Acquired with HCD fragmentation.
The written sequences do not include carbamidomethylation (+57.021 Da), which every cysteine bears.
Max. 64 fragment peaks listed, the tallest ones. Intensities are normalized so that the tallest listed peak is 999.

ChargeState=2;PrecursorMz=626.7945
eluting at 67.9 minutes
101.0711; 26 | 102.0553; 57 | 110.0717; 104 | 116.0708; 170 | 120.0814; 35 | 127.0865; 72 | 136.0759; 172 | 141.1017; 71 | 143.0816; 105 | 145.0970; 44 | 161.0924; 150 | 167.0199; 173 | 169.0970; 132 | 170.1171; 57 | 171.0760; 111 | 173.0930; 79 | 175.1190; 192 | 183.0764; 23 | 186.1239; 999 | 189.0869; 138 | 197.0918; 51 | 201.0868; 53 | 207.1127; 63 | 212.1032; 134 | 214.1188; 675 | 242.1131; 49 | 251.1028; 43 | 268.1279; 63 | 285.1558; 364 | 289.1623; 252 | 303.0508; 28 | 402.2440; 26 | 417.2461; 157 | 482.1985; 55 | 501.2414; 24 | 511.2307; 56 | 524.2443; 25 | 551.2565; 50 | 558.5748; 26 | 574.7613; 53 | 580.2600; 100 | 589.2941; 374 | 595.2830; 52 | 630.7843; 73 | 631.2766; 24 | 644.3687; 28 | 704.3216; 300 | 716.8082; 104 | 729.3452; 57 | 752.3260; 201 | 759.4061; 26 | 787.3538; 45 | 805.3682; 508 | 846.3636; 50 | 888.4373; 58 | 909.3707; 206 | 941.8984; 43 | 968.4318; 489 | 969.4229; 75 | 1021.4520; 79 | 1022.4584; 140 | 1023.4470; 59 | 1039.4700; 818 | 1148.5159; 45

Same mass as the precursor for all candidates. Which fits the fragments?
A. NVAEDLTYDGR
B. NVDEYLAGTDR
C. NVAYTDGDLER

NVAYTDGDLER, candidate C. Matches among the b and y ions: 6 for A, 4 for B and 9 for C.

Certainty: very strong, 99%
Assignments: 175.1190 = y1 +R; 417.2461 = y3 +LE; 589.2941 = y5 +GD; 704.3216 = y6 +D; 805.3682 = y7 +T; 968.4318 = y8 +Y; 1039.4700 = y9 +A; 214.1188 = b2 +NV; 285.1558 = b3 +A; 787.3538 = y7-H2O; 1021.4520 = y9-H2O; 511.2307 = y9-H2O^2+; 197.0918 = b2-NH3; 268.1279 = b3-NH3; 186.1239 = a2; 102.0553 = imm(E); 136.0759 = imm(Y)